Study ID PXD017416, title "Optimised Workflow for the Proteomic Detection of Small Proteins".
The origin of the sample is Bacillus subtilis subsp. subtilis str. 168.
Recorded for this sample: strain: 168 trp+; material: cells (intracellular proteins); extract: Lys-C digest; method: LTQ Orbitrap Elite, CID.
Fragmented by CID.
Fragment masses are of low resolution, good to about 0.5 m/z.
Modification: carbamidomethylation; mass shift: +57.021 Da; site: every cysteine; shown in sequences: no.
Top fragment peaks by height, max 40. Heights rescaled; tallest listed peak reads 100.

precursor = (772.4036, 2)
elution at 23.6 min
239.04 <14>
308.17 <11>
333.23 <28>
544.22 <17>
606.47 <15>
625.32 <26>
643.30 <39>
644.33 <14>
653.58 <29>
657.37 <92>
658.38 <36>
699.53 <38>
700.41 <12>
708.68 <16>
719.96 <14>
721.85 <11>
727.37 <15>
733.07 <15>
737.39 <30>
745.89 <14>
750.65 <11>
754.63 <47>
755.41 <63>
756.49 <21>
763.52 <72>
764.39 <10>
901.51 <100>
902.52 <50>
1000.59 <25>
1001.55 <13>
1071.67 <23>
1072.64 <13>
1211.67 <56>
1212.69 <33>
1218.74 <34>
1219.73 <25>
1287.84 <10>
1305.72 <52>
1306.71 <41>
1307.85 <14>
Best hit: THSFAVPRSVEWK
Est. probability: 0.99
Competing matches: none
Mods: none
Molecular formula: C71H106N20O19
Precursor error: -1.1 ppm
Share of listed intensity explained: 65%
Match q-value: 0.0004
From protein: Methylthioribose-1-phosphate isomerase (mtnA, O31662)
Location: 2-14
Taxon: Bacillus subtilis
Precursor neutral mass: 1542.793 Da
Order not shown by the fragments: P7-E11
Peak identities: 239.04 = b2, 308.17 = b3-H2O, 333.23 = y2, 544.22 = b5, 606.47 = b11++, 625.32 = b6-H2O, 643.30 = b6, 644.33 = b6 13C, 653.58 = y11++, 699.53 = b12++, 721.85 = y12++, 763.52 = precursor-H2O++, 901.51 = y7, 902.52 = y7 13C, 1000.59 = y8, 1001.55 = y8 13C, 1071.67 = y9, 1072.64 = y9 13C, 1211.67 = b11, 1212.69 = b11 13C, 1218.74 = y10, 1219.73 = y10 13C, 1305.72 = y11, 1306.71 = y11 13C